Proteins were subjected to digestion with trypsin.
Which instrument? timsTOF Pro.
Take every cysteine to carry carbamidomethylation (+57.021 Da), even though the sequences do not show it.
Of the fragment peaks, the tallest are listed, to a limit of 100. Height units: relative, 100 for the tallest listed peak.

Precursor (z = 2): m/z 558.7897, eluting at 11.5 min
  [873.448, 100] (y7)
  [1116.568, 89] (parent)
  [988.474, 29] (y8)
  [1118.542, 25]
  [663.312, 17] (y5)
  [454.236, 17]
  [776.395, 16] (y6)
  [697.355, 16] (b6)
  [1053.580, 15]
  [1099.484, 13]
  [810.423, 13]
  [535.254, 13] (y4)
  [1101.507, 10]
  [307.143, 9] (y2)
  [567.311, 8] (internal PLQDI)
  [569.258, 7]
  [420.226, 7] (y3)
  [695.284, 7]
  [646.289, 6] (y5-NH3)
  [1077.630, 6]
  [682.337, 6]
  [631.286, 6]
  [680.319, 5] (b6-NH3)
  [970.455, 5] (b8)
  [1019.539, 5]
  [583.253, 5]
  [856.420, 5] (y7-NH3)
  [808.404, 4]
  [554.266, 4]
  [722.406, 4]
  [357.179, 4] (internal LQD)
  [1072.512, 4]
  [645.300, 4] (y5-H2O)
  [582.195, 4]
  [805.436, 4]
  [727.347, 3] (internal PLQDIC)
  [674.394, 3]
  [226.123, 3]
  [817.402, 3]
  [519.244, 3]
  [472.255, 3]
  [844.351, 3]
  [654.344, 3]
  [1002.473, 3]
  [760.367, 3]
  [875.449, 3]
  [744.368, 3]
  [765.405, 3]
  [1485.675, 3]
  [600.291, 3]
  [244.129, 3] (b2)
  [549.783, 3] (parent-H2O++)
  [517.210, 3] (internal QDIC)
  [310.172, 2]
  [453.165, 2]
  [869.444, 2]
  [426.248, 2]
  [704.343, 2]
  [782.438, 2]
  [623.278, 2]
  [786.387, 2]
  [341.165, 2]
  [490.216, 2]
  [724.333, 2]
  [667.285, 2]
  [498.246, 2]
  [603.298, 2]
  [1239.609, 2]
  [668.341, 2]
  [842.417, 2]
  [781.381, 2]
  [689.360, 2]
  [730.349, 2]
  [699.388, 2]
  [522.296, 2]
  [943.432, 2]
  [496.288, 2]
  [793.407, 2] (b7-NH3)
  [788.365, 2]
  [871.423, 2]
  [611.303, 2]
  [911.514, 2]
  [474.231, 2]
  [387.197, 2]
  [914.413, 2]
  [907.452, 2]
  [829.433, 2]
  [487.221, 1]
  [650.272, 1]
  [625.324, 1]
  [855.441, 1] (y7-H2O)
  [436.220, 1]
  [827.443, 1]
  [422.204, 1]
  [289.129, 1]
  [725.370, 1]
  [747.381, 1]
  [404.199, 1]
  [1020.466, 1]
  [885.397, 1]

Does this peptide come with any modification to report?
No, none to report.

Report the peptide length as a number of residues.
It contains 9 residues.

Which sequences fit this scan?
KDPLQDICK - 99%

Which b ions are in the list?
b2, b6 and b8.

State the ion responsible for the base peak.
m/z 873.448 is labelled y7, which refers to the last 7 residues (PLQDICK), charge 1+.